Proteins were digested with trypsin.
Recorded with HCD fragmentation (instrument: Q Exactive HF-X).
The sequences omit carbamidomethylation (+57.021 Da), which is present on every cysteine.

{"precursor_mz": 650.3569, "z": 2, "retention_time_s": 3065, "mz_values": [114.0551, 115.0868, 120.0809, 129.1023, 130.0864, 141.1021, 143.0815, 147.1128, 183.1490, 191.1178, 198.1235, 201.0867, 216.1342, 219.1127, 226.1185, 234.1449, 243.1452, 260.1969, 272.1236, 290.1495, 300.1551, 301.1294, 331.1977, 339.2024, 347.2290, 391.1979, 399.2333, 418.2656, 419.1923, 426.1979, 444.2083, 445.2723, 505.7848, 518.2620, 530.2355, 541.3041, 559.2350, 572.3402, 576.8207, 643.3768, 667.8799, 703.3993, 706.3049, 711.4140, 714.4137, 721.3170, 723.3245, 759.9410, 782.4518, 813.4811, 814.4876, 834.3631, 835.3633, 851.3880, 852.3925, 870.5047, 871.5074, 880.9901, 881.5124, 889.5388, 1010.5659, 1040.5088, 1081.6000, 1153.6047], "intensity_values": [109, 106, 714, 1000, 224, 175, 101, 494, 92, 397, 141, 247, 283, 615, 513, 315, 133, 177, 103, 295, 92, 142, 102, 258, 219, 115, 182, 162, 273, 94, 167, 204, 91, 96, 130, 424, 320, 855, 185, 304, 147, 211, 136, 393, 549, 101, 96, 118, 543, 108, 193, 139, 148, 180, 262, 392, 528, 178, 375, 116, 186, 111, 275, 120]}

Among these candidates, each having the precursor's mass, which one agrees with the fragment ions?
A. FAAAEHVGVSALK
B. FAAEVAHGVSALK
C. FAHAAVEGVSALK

(B)
Matched b and y fragment ions: 12 for A, 17 for B and 10 for C.

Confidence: 0.99
Fragment assignments:
mz,ion
120.0809,imm F
129.1023,y1-H2O
130.0864,y1-NH3
147.1128,y1
191.1178,a2
219.1127,b2
260.1969,y2
272.1236,internal AAE
290.1495,b3
300.1551,internal AEV
391.1979,a4
418.2656,y4
419.1923,b4
505.7848,y10^2+
518.2620,b5
541.3041,y11^2+
576.8207,y12^2+
711.4140,y7
782.4518,y8
881.5124,y9
1010.5659,y10
1040.5088,b11
1081.6000,y11
1153.6047,b12